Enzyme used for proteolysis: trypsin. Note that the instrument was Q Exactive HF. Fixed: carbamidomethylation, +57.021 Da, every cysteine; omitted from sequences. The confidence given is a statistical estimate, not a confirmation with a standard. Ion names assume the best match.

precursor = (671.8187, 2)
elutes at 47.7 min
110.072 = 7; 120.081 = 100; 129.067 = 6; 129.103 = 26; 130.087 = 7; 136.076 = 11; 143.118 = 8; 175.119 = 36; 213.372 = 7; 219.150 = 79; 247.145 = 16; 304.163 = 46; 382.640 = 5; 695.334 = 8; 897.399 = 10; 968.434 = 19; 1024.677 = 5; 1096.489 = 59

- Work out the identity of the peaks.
  120.08 = immonium F, 129.07 = internal-GA, 136.08 = immonium Y, 175.12 = y1, 219.15 = a2, 247.15 = b2, 304.16 = b3, 695.33 = y5, 897.40 = y7, 968.43 = y8, 1096.49 = y10

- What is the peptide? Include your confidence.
  FVGAASN[Deamidated]YIDER
Confidence: 95%
Alternatives: none close

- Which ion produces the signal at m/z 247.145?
  What appears at m/z 247.145 is b2, namely the first 2 residues (FV), charge 1+.

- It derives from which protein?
  Cytochrome bc1 complex cytochrome b subunit (MLI01_10550, A0A4Y4B6Z0, Microbacterium maritypicum), residues 21 to 32 (not unique: other genes encoding it, 2).